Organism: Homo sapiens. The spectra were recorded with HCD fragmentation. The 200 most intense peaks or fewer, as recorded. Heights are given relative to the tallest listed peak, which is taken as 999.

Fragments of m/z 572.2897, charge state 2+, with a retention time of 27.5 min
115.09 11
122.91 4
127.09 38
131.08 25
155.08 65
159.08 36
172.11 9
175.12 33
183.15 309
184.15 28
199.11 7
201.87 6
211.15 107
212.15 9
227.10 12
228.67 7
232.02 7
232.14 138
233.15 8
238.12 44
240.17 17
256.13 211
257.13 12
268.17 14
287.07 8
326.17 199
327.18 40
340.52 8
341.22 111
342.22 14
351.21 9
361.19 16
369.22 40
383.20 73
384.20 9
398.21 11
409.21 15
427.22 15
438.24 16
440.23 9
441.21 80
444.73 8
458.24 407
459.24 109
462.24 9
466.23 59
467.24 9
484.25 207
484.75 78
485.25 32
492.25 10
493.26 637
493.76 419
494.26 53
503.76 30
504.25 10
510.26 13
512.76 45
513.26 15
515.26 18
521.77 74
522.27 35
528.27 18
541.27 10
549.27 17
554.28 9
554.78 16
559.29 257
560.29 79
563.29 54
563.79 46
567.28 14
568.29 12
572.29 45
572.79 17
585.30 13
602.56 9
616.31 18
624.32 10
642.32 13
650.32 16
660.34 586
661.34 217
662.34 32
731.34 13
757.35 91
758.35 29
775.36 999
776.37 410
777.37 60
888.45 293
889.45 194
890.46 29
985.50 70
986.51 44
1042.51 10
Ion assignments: 175.12 y1, 232.14 y2, 361.19 y3, 458.24 y4, 559.29 y5, 660.34 y6, 775.36 y7, 888.45 y8, 444.73 y8²⁺, 985.50 y9, 493.26 y9²⁺, 521.77 y10²⁺, 159.08 b2, 256.13 b3, 369.22 b4, 484.25 b5, 440.23 y4-H2O, 441.21 y4-NH3, 757.35 y7-H2O, 512.76 y10-H2O²⁺, 238.12 b3-H2O, 351.21 b4-H2O, 466.23 b5-H2O, 567.28 b6-H2O, 131.08 a2, 341.22 a4, 563.29 p-H2O²⁺, 572.29 p²⁺, 127.09 GP-CO internal, 155.08 GP internal, 183.15 PL-CO internal, 199.11 TP internal, 211.15 PL internal, 227.10 PE internal, 268.17 GPL internal, 326.17 PLD internal, 383.20 GPLD internal, 427.22 PLDT internal, 528.27 PLDTT internal, 184.15 PL-CO internal+i, 212.15 PL internal+i, 233.15 y2+i, 257.13 b3+i, 327.18 PLD internal+i, 342.22 a4+i, 384.20 GPLD internal+i, 459.24 y4+i, 467.24 b5-H2O+i, 485.25 b5+i, 493.76 y9²⁺+i, 494.26 y9²⁺+2i, 513.26 y10-H2O²⁺+i, 522.27 y10²⁺+i, 560.29 y5+i, 563.79 p-H2O²⁺+i, 572.79 p²⁺+i, 661.34 y6+i, 662.34 y6+2i, 776.37 y7+i, 777.37 y7+2i, 889.45 y8+i, 890.46 y8+2i, 986.51 y9+i
Peptide call: TGPLDTTPEGR (99%)
Modifications: none
Chemical formula: C47H78N14O19
Theoretical neutral mass: 1142.5568 Da
Precursor mass error: +7.1 ppm
Share of listed intensity explained: 94%
Bonds covered: 10 of 10
Neutral mass: 1142.565 Da
Order not fixed by the main ion series: none